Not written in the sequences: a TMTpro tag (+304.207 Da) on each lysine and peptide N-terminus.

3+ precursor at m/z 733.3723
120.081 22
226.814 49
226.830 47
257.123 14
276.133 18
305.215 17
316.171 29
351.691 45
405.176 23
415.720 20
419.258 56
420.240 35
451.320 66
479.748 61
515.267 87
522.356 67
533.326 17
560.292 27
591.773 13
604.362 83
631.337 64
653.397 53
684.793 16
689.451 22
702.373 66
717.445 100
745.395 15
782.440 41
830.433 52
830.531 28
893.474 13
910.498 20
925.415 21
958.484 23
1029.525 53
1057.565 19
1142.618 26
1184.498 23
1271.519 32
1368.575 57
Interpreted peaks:
ion	m/z
y(4)	560.292
y(7)	925.415
y(10)	1184.498
y(11)	1271.519
y(12)	1368.575
y(12)++	684.793
b(1)	420.240
b(2)	533.326
b(3)	604.362
b(4)	717.445
b(5)	830.531
a(4)	689.451
imm(F)	120.081
intact tag	305.215
Ranked matches: {"N[Deamidated]LALLPSGSDSYDTFHR": "confident, 98%"}
Formula: C91[13C]7H149N23[15N]2O32 | Theoretical neutral mass: 2197.0976 Da | Mass error: -1.2 ppm | Intensity explained: 33% | Backbone bonds with an ion: 9 of 16 | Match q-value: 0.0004 | Protein match: Small ribosomal subunit protein bS18 (rpsR, Q6MPB8) | Residues: 62-78 | Species: Bdellovibrio bacteriovorus | Order taken from the database: G8-D10, S11-D13, T14-R17

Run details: Enzyme: trypsin. Mass spectrometer: Orbitrap Fusion Lumos.